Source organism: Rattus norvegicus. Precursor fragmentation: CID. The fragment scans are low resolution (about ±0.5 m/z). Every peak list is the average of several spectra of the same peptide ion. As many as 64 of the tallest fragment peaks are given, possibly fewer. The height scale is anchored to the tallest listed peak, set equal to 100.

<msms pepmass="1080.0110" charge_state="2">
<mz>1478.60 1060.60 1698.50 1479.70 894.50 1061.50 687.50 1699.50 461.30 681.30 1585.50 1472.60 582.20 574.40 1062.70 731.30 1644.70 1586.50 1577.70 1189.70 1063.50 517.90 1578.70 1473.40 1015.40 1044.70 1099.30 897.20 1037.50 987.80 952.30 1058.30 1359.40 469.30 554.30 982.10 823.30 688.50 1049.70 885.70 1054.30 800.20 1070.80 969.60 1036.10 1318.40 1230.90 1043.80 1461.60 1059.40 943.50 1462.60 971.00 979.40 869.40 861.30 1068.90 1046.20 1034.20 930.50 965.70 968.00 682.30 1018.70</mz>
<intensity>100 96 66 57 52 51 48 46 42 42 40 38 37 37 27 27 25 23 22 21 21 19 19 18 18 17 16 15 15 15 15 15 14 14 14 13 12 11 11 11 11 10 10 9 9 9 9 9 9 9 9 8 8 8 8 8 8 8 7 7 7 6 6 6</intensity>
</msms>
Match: C[+39.9949]IDPIVC[+57.0215]EEPYLLIGDNR
Reliability: very high, 99%
Bonds covered: 11 of 17
Source protein: Fibulin-5 (Fbln5, Q9WVH8)
Location: 314-331
Organism: Rattus norvegicus
Order not fixed by the main ion series: C1-D3, P10-Y11, G15-R18
Fragment matches: y4 461.30 | b4 469.30 | a5 554.30 | y5 574.40 | b5 582.20 | b6 681.30 | b6 isotope 682.30 | y6 687.50 | y6 isotope 688.50 | y7 800.20 | b7-18 823.30 | y15^2+ 894.50 | b8-18 952.30 | y9 1060.60 | y9 isotope 1061.50 | precursor-18^2+ 1070.80 | b9 1099.30 | y10 1189.70 | y11 1318.40 | b11 1359.40 | y12-17 1461.60 | y12-17 isotope 1462.60 | b12 1472.60 | b12 isotope 1473.40 | y12 1478.60 | y12 isotope 1479.70 | y13 1577.70 | y13 isotope 1578.70 | b13 1585.50 | b13 isotope 1586.50